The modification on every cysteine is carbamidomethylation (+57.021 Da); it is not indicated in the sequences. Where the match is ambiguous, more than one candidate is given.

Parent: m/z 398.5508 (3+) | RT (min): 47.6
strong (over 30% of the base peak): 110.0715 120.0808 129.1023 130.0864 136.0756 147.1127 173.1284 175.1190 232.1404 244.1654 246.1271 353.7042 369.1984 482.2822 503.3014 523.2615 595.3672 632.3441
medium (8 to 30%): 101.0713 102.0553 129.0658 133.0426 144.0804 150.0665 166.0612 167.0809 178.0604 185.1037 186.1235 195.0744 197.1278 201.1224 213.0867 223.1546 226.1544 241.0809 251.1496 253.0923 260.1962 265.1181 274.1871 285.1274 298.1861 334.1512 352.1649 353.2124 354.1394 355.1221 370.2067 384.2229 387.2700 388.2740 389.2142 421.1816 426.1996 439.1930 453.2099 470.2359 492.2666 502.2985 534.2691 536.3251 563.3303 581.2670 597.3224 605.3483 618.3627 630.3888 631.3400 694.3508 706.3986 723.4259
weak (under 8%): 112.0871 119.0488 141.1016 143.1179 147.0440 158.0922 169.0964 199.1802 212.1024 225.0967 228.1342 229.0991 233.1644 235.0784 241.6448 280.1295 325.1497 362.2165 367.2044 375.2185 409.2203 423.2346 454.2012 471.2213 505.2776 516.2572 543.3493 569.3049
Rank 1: QENVQLLHGR
Match confidence: 99%
Modifications: none
Elemental formula: C50H84N18O16
Matched intensity: 33%
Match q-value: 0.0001
Species: Mus musculus
Neutral mass: 1192.631 Da
Peaks accounted for: 101.0713 = a1, 102.0553 = imm E, 110.0715 = imm H, 112.0871 = imm R-17, 158.0922 = y1-17, 175.1190 = y1, 185.1037 = y3^2, 232.1404 = y2, 241.0809 = b2-17, 241.6448 = y4^2, 298.1861 = y5^2, 353.7042 = y6-17^2, 354.1394 = b3-18, 355.1221 = b3-17, 362.2165 = y6^2, 369.1984 = y3, 453.2099 = b4-18, 471.2213 = b4, 482.2822 = y4, 581.2670 = b5-18, 595.3672 = y5, 597.3224 = precursor^2, 694.3508 = b6-18, 706.3986 = y6-17, 723.4259 = y6

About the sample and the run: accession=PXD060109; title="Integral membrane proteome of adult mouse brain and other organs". The biological source of the sample is Mus musculus. The sample: genotype: wild type; material: intestine; extract: integral membrane fraction (carbonate-extracted); time: adult. Cleaved with trypsin.